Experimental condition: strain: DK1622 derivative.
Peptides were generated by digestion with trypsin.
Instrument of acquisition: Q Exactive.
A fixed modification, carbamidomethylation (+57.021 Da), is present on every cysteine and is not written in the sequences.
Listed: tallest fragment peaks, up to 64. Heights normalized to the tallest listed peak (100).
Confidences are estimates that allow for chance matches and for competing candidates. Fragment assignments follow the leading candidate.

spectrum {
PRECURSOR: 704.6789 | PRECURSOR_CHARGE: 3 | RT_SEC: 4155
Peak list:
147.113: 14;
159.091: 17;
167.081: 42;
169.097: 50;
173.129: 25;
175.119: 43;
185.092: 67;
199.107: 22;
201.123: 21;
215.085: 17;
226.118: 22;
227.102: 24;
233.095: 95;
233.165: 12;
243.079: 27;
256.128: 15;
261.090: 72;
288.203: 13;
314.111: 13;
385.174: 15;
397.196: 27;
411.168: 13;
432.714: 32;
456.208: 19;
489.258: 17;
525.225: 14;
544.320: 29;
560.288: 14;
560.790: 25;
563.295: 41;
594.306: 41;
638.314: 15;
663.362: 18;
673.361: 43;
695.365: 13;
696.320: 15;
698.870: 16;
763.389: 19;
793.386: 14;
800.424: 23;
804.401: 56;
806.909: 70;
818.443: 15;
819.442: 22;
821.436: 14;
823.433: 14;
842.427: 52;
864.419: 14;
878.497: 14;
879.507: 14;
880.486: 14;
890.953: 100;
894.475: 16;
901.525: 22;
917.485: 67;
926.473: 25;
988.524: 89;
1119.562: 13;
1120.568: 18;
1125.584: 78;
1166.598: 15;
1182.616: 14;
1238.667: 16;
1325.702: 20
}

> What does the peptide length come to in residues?
Length: 20 residues.

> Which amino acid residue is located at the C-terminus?
Arginine [R].

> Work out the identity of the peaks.
int(AP) 169.097
int(SI-CO) 173.129
y1 175.119
int(SI) 201.123
a2 233.095
b2-H2O 243.079
int(PAS) 256.128
b2 261.090
int(PASE) 385.174
b4-H2O 411.168
int(PASEA) 456.208
y5 544.320
y10++ 563.295
y17+++ 594.306
y6 673.361
y13++ 698.870
y14++ 763.389
y7 804.401
y15++ 806.909
y16++ 842.427
y17++ 890.953
y8 917.485
y18++ 926.473
y9 988.524
y10 1125.584
y11 1238.667
y12 1325.702

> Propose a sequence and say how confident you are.
#1 EMAPASEASIHALMEAQVAR (confidence 0.90)
#2 EMAPASEGTIHALMEAQVAR (confidence 0.10)
The evidence is split between these peptides.